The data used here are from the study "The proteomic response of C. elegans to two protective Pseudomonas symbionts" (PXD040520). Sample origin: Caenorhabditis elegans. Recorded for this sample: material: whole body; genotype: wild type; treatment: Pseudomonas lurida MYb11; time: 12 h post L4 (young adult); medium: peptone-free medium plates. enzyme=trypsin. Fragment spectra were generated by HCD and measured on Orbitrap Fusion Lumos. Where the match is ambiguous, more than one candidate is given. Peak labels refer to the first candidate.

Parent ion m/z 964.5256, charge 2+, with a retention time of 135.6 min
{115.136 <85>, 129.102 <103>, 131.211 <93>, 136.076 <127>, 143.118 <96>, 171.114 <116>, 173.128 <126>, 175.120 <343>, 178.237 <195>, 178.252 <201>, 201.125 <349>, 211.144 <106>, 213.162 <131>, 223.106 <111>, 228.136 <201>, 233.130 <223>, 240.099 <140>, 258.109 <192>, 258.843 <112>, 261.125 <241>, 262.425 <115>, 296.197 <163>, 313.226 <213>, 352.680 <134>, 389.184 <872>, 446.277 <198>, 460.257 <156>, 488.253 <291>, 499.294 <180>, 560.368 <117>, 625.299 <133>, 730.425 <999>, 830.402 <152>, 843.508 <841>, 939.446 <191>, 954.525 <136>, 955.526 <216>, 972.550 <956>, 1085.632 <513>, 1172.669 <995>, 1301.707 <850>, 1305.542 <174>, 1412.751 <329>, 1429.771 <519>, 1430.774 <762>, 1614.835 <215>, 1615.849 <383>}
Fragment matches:
ion	m/z
y1	175.120
y4	446.277
y7	730.425
y8	843.508
y9	972.550
y10	1085.632
y11	1172.669
y12	1301.707
y13	1429.771
b2	201.125
b5	499.294
y13-NH3	1412.751
b3-H2O	296.197
a2	173.128
precursor-H2O++	955.526
internal LG-CO	143.118
internal LG	171.114
internal NL	228.136
internal QE-H2O	240.099
internal QE	258.109
y13 13C	1430.774
Proposed peptide: ISLGQQESIELGNLSALR 0.99
Elemental formula: C82H142N24O29 | Theoretical neutral mass: 1927.0375 Da | Mass error: -0.4 ppm | Share of listed intensity explained: 64% | Bonds covered: 10 of 17 | Protein match: GDP-mannose 4,6 dehydratase 1 (bre-1, Q18801) | Residues: 258-275 | Precursor neutral mass: 1927.037 Da | Order not fixed by the main ion series: I1-S2, L3-Q5, G12-L14, S15-L17